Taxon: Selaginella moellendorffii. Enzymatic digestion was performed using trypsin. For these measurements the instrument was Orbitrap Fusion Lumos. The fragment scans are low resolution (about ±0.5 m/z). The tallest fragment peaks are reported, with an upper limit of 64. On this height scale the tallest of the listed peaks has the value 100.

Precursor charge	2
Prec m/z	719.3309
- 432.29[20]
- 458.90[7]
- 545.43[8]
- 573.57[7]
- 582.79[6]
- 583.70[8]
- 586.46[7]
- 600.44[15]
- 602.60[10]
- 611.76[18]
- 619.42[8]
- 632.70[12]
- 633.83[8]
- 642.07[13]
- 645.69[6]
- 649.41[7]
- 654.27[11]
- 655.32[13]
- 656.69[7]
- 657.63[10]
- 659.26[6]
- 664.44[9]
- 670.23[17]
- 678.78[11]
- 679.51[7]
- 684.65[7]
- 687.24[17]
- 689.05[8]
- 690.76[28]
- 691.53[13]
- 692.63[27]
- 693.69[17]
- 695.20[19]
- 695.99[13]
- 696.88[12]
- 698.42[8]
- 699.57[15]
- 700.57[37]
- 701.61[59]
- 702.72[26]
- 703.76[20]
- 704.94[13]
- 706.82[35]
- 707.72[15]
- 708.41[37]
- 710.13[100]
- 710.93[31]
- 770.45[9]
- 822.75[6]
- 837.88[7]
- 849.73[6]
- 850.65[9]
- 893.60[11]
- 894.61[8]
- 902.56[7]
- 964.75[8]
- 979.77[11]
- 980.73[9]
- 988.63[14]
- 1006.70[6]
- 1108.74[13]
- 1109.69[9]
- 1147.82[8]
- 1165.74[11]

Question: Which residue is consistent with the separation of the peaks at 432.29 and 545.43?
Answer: The spacing of 113.14 matches leucine or isoleucine (L/I), whose residue mass is 113.08.

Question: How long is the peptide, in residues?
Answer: Number of residues: 12.

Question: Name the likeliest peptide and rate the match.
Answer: SELEEM[Oxidation]ASIEQR
Est. probability: 99%
Alternatives: nothing close

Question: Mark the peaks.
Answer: prec-H2O(2+) at 710.13, y3 at 432.29, y4 at 545.43

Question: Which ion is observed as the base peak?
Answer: The signal at m/z 710.13 is annotated prec-H2O(2+): the whole peptide after loss of water.